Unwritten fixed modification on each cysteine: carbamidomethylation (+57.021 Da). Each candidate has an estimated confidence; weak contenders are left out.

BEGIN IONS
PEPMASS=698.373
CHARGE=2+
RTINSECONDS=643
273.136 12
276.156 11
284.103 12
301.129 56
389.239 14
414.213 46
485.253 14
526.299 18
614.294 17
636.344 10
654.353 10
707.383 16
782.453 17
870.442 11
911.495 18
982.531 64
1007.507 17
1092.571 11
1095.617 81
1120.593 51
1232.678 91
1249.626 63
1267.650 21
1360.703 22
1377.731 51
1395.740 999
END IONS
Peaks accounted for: 1395.740 = parent, 1232.678 = y10, 1095.617 = y9, 982.531 = y8, 1249.626 = b10, 301.129 = b2, 1120.593 = b9, 414.213 = b3, 911.495 = y7, 526.299 = y4, 782.453 = y6, 614.294 = b5, 1007.507 = b8, 485.253 = b4, 389.239 = y3, 273.136 = a2, 276.156 = y2, 870.442 = b7, 654.353 = y5, 636.344 = y5-H2O
Putative peptide: YHLAEKQHIEK
P(correct): 99%
Mods: none
Chemical formula: C63H98N18O18
Calculated mass: 1394.7306 Da
Bond coverage: 10 of 10
Order not shown by the fragments: none

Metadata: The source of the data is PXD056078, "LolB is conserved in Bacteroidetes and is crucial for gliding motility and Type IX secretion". The sample originates from Flavobacterium johnsoniae. The protein sample was treated with trypsin for digestion. Data acquired on timsTOF Pro.